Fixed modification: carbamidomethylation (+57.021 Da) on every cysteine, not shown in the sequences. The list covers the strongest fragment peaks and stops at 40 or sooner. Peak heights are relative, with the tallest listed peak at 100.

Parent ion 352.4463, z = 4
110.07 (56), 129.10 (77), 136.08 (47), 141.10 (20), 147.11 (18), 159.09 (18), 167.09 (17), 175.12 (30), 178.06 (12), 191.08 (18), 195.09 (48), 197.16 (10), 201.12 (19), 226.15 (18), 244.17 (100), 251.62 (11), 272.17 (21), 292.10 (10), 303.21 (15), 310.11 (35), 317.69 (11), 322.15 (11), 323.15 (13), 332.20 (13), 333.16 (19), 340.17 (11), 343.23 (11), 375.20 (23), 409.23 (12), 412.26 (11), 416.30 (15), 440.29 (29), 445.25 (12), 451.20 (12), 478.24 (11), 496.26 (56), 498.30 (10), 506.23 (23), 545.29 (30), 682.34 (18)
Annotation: 147.11 = y1 +K | 244.17 = y2 +P | 440.29 = y4 +PV | 317.69 = y6++ +GH | 375.20 = y7++ +D | 343.23 = b3 +KIT | 545.29 = b5 +SD | 129.10 = y1-H2O | 226.15 = y2-H2O | 412.26 = b4-H2O | 310.11 = internal DGH | 110.07 = immonium H
Match: KITSDLDGHPVPK - secure
Calculated monoisotopic mass: 1405.7565 Da
Mass error: -0.3 ppm
Share of listed intensity explained: 44%
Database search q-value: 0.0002
Protein: Transketolase (TKT, A0A9L0SW60)
Observed mass: 1405.756 Da
Stretches of unproven order: K1-T3, S4-D5, G8-H9, P10-V11

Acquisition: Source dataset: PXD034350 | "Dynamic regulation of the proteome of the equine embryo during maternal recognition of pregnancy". The origin of the sample is Equus caballus. The proteins underwent trypsin digestion. Measured on Q Exactive HF (HCD).